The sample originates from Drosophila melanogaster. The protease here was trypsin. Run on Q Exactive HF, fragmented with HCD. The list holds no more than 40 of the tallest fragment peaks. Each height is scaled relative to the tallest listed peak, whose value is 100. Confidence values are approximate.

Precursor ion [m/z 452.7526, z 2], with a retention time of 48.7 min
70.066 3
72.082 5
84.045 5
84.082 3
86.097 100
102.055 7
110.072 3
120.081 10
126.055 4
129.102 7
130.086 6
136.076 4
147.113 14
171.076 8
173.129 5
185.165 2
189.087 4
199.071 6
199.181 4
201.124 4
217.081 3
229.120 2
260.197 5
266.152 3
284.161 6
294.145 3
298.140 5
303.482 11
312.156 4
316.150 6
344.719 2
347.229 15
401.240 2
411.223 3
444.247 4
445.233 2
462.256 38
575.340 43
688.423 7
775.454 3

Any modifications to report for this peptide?
No modification to report.

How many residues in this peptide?
8 residues.

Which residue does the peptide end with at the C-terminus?
Lysine, symbol K.

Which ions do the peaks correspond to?
147.113 y1; 260.197 y2; 347.229 y3; 462.256 y4; 575.340 y5; 688.423 y6; 344.719 y6 2+; 775.454 y7; 217.081 b2; 129.102 y1-H2O; 130.086 y1-NH3; 444.247 y4-H2O; 445.233 y4-NH3; 199.071 b2-H2O; 312.156 b3-H2O; 102.055 a1; 189.087 a2; 173.129 SI-CO internal; 201.124 SI internal; 229.120 LD internal; 298.140 LDS-H2O internal; 316.150 LDS internal; 84.045 imm E-H2O; 84.082 imm K-NH3; 86.097 imm L/I

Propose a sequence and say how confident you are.
- ESILDSLK: confident, 99%